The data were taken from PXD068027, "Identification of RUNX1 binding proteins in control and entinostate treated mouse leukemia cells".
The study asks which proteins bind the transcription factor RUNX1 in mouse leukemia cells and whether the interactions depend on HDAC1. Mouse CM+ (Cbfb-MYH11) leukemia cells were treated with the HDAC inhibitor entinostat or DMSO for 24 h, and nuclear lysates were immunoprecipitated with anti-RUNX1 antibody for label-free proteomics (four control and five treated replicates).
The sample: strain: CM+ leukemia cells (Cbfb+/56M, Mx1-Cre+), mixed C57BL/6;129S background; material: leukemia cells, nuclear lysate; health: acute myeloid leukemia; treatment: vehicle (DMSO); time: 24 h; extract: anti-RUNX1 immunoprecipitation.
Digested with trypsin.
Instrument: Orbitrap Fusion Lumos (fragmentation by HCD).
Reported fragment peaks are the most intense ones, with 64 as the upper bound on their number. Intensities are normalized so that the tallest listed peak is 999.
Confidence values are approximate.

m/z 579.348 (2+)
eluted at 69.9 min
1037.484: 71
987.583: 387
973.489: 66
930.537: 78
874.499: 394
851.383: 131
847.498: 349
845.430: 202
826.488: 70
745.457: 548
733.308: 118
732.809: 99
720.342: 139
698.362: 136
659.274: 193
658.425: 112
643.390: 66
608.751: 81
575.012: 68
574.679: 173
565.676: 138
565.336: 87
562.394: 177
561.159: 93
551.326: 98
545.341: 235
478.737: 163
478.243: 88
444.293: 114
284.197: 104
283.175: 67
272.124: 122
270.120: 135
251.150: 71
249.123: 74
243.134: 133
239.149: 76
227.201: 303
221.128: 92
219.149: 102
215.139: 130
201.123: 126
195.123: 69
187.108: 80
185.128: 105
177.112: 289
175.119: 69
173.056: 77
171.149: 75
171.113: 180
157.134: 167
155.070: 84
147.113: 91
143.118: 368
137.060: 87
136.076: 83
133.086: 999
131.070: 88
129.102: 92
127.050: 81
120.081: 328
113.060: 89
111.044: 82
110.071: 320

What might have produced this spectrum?
AVLESLTGVLR (secure, 99%)

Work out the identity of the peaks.
a2: 143.118
b2: 171.113
y1: 175.119
b3: 284.197
y4: 444.293
y5: 545.341
y6: 658.425
y7: 745.457
y8: 874.499
y9: 987.583

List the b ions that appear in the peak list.
b2 and b3.

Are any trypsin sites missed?
None were missed.